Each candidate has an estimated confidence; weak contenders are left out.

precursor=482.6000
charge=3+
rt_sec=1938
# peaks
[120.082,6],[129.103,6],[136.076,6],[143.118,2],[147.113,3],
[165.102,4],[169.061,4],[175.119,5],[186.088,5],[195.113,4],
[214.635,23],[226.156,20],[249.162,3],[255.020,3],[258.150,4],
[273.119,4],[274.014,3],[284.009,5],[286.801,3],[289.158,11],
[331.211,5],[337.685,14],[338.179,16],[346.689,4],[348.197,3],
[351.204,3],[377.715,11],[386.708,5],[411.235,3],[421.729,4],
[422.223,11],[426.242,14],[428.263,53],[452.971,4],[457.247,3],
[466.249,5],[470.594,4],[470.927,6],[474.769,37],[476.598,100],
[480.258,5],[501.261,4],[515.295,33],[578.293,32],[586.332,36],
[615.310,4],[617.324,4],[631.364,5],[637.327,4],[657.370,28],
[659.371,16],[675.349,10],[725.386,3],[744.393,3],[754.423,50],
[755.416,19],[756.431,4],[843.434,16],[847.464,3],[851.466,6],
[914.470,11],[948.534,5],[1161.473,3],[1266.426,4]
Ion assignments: 175.119: y1+; 331.211: y3+; 428.263: y4+; 214.635: y4++; 515.295: y5+; 258.150: y5++; 586.332: y6+; 657.370: y7+; 754.423: y8+; 377.715: y8++; 426.242: y9++; 948.534: y10+; 474.769: y10++; 659.371: y14++; 186.088: b2+; 273.119: b3+; 346.689: b7++; 466.249: b10++; 411.235: y4-NH3+; 169.061: b2-NH3+; 480.258: b5-H2O+; 578.293: b6-NH3+; 289.158: b6-H2O++; 675.349: b7-NH3+; 337.685: b7-H2O++; 338.179: b7-NH3++; 386.708: b8-NH3++; 843.434: b9-NH3+; 421.729: b9-H2O++; 422.223: b9-NH3++; 914.470: b10-NH3+; 457.247: b10-H2O++; 501.261: b11-NH3++; 476.598: prec-H2O+++; 195.113: int. PP; 226.156: int. PK
Proposed sequence: QGSPKPPPAASPGVR - high, 99%
Modifications: none
Chemical formula: C63H104N20O19
Calculated monoisotopic mass: 1444.7787 Da
Error: -0.3 ppm
Intensity explained: 83%
Bond coverage: 12 of 14
Taxon: Homo sapiens
Observed mass: 1444.778 Da
Stretches of unproven order: P4-K5, G13-V14

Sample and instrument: The sample comes from Homo sapiens. Spectra were acquired by HCD fragmentation.